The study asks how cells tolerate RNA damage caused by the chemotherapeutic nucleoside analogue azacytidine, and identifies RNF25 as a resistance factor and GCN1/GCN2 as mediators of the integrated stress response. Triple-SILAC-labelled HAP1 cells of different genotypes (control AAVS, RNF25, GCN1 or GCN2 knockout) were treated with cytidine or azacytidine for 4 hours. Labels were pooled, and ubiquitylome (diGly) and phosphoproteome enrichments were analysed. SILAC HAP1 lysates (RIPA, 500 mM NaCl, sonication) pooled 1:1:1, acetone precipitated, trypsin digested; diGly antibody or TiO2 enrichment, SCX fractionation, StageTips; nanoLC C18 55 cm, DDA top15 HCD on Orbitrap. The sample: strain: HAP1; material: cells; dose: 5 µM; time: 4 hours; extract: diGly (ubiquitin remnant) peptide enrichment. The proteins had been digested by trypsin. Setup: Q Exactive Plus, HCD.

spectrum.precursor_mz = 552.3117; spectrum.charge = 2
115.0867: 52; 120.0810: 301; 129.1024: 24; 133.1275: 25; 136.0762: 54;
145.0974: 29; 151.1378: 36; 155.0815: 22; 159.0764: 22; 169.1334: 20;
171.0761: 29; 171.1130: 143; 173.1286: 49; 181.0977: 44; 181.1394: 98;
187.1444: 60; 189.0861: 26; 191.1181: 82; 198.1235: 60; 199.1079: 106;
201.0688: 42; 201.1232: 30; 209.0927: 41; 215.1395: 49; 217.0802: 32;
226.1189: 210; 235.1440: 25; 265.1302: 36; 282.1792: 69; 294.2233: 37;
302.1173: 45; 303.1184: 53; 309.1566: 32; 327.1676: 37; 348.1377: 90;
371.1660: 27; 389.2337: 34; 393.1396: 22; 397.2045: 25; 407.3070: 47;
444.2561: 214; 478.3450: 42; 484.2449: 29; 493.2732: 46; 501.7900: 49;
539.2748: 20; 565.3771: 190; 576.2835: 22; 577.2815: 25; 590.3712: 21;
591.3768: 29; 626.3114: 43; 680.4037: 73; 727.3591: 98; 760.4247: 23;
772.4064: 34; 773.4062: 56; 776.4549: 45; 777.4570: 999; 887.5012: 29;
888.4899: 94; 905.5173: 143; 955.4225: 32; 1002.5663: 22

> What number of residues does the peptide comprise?
Residue count: 10.

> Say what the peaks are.
y1 = 181.1394, y2 = 294.2233, y3 = 407.3070, y4 = 478.3450, y5 = 565.3771, y6 = 680.4037, y7 = 777.4570, y7^2 = 389.2337, y8 = 905.5173, y9 = 1002.5663, y9^2 = 501.7900, b2 = 199.1079, b3 = 327.1676, y7-NH3 = 760.4247, y8-H2O = 887.5012, y8-NH3 = 888.4899, y8-H2O^2 = 444.2561, y9-NH3^2 = 493.2732, b2-H2O = 181.0977, b3-H2O = 309.1566, a2 = 171.1130, internal SA = 159.0764, internal PQ-CO = 198.1235, internal PQ = 226.1189

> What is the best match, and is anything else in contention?
TPQPDSALIR(+6.02) (0.99)

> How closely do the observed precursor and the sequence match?
With a calculated m/z of 552.3112, the error comes to +0.9 ppm.

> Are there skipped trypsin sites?
The peptide contains none.